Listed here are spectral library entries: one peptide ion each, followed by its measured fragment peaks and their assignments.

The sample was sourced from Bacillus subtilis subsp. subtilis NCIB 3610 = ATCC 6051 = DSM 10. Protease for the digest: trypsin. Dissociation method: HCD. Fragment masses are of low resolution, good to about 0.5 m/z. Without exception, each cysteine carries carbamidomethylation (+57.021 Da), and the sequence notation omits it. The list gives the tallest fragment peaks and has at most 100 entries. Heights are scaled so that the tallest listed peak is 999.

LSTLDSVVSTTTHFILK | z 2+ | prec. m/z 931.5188
201.12	123	b2
215.19	140	?
217.21	535	?
218.24	170	?
239.19	109	?
245.17	462	?
246.18	137	?
260.22	331	y2
261.19	154	?
266.14	253	?
278.15	204	?
282.27	132	?
284.17	854	b3-H2O
285.16	263	?
298.18	152	?
302.12	328	b3
312.17	118	?
316.09	127	?
328.15	376	?
329.09	162	?
330.09	296	?
346.19	562	?
347.16	224	?
358.16	113	?
369.14	165	?
373.19	245	y3
381.06	163	?
385.08	111	?
387.17	205	a4
397.20	234	b4-H2O
398.24	120	?
399.17	259	?
400.16	156	?
401.14	126	?
415.24	147	b4
417.14	337	?
418.17	125	?
427.23	235	?
428.21	129	?
445.17	120	?
468.21	175	?
480.12	249	?
481.13	129	?
482.22	156	?
486.15	216	?
499.04	117	?
510.16	114	?
512.27	160	b5-H2O
514.12	128	?
520.28	256	y4
530.26	184	b5
531.26	141	?
558.18	121	?
567.20	232	?
581.21	175	?
585.19	201	?
599.18	130	b6-H2O
600.27	212	?
612.24	123	?
617.20	149	b6
629.19	116	?
657.35	250	y5
658.31	152	?
670.15	122	?
675.23	124	?
680.16	132	?
699.19	137	?
702.39	118	?
740.34	118	y6-H2O
759.42	141	?
774.09	421	?
775.15	125	?
781.33	109	?
783.31	908	?
788.30	132	?
789.25	113	?
832.01	134	?
835.28	132	?
839.89	165	?
859.33	147	y7
860.36	169	?
874.43	120	?
887.38	110	?
888.41	199	?
923.08	179	?
960.39	153	?
961.48	318	?
1001.39	116	?
1047.50	559	y9
1048.47	907	?
1049.68	224	?
1063.46	219	?
1064.48	161	?
1119.39	256	?
1120.46	658	?
1121.53	576	?
1122.60	151	?
1146.56	584	y10
1147.61	999	?
1148.77	276	?
Assignment confidence: 99%